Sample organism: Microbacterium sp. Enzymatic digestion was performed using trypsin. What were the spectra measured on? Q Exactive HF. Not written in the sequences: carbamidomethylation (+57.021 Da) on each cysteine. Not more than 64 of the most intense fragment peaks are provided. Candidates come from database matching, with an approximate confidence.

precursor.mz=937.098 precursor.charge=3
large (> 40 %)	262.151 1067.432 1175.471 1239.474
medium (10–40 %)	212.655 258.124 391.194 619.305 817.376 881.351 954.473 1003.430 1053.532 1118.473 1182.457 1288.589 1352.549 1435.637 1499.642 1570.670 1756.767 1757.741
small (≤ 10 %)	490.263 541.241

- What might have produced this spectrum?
  GIKDTSQSHVWAFLGDGEM[+15.9949]DEVESR, 99%

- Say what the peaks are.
  262.151	y2+
391.194	y3+
490.263	y4+
619.305	y5+
1067.432	y9+
1182.457	y10+
1239.474	y11+
1352.549	y12+
1499.642	y13+
1570.670	y14+
1756.767	y15+
954.473	b9+
1053.532	b10+
1003.430	y9-CH4SO+
1435.637	y13-CH4SO+
258.124	internal WA

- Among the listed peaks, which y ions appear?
  y2, y3, y4, y5, y9, y10, y11, y12, y13, y14 and y15.

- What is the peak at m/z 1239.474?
  For m/z 1239.474, the assignment is y11+: the last 11 residues (GDGEMDEVESR), charge 1+.

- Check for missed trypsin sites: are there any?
  Uncut after K3; total 1.

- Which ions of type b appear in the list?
  b9 and b10.